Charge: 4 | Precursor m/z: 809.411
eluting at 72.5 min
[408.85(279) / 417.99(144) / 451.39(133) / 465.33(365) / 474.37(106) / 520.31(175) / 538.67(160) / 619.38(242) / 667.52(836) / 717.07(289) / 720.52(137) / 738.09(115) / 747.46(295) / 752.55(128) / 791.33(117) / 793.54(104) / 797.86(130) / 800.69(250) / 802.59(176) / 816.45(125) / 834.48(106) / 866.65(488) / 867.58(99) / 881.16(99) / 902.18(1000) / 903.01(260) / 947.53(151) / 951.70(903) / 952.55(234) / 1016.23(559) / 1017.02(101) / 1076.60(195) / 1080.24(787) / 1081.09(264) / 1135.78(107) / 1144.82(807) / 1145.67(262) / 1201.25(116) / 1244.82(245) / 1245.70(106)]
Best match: (tmtpro)-SQVQSLEQEVAQEEGTSQALREEAQR
Reliability: near certain
Modifications: a TMTpro tag on the N-terminus; Elemental formula: C126[13C]7H221N39[15N]2O52; Intensity explained: 73%; Bonds covered: 13 of 25; Source protein: Centrosomal protein of 85 kDa (CEP85, Q6P2H3); Position in protein: 595-620; Protein's organism: Homo sapiens; Precursor neutral mass: 3233.615 Da; Residues whose order the peaks leave open: S1-Q2, E14-A19, L20-R26
Fragment matches:
451.39  y7++
520.31  b2
619.38  b3
667.52  b9++
717.07  b10++
720.52  y19+++
738.09  y13++
747.46  b4
752.55  b11++
793.54  y14-H2O++
802.59  y14++
816.45  b5-H2O or b12++
834.48  b5
866.65  y15++
881.16  b13++
902.18  y16++
947.53  b6
951.70  y17++
1016.23  y18++
1076.60  b7
1080.24  y19++
1144.82  y20++
1201.25  y21++
1244.82  y22++

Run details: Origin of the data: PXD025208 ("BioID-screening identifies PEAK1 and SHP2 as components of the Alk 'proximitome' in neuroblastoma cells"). Sample origin: Homo sapiens. Proteins were subjected to digestion with trypsin. Data were collected with CID fragmentation on Orbitrap Fusion Lumos. Fragment m/z values are accurate only to about 0.5.